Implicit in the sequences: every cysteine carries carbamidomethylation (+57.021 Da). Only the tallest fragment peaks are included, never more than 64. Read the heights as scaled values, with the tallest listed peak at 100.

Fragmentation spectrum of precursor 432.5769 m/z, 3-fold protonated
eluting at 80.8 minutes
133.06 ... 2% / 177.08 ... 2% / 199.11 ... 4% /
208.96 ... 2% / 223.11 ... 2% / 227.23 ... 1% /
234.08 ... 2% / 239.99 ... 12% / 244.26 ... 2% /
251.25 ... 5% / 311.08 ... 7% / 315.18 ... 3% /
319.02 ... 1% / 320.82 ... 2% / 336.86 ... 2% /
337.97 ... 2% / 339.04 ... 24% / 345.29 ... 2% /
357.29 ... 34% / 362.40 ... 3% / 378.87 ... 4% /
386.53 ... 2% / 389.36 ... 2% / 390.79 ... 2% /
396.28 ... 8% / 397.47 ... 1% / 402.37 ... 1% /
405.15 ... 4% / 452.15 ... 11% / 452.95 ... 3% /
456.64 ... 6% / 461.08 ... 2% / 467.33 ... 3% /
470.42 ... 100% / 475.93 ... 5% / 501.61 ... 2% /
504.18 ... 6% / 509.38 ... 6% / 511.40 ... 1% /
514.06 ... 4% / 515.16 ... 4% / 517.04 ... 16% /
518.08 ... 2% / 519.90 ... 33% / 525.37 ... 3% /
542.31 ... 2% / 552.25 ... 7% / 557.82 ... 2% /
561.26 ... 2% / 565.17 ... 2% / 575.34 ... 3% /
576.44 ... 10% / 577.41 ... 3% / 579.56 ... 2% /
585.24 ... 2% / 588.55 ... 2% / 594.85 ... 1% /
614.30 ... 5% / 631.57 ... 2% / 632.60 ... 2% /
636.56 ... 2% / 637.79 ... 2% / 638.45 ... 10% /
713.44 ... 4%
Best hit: EQVLLHQMAVK
Probability: 95%
Formula: C57H98N16O16S | Precursor error: +1.6 ppm | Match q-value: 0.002 | Stretches of unproven order: E1-Q2, V3-L5, Q7-K11
Labelled peaks: [(357.29, "b3 or y6^2"), (452.15, "b4-H2O"), (470.42, "b4 or y8^2"), (517.04, "b9-H2O^2"), (519.90, "y9^2"), (576.44, "y5"), (577.41, "y5+i"), (713.44, "y6")]

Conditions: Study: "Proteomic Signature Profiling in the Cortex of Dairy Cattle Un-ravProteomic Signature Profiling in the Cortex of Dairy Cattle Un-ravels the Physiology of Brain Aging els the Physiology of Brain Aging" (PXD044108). Source species: Bos taurus. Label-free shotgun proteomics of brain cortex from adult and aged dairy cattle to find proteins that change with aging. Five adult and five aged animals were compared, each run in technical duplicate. Sample details: material: brain cortex; health: healthy; treatment: aged (16-24 years). Protein cleavage by trypsin. Instrument: LTQ Orbitrap (fragmentation by CID). Fragment tolerance: 0.5 m/z.